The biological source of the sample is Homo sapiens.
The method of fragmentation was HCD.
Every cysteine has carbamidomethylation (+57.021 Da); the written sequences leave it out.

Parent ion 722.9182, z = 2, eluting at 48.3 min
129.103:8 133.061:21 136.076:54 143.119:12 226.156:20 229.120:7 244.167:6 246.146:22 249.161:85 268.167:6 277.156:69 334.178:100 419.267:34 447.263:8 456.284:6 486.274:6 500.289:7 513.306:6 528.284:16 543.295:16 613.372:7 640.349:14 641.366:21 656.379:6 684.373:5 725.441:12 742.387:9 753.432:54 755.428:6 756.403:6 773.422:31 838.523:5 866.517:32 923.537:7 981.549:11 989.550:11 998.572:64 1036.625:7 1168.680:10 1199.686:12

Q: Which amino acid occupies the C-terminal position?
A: Asparagine, N.

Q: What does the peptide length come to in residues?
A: The peptide is 13 residues long.

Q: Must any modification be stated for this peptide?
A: No, nothing to report.

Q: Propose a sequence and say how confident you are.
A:
  YLGIPKPYGPIIN (99%)

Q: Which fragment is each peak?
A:
y1: 133.061
y2: 246.146
y4: 456.284
y5: 513.306
y7: 773.422
y9: 998.572
y11: 1168.680
b2: 277.156
b3: 334.178
b4: 447.263
b9: 989.550
b11: 1199.686
y2-NH3: 229.120
y7-NH3: 756.403
y9-NH3: 981.549
b9-H2O 2+: 486.274
a2: 249.161
a4: 419.267
internal PK: 226.156
internal GIP: 268.167
internal PYGPI: 528.284
internal PKPYG: 543.295
internal PKPYGP: 640.349
internal PYGPII: 641.366
imm. Y: 136.076

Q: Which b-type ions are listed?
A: b2, b3, b4, b9 and b11.

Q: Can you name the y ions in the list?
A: y1, y2, y4, y5, y7, y9 and y11.

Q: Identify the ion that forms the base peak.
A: It is b3 at m/z 334.178: the first 3 residues (YLG), charge 1+.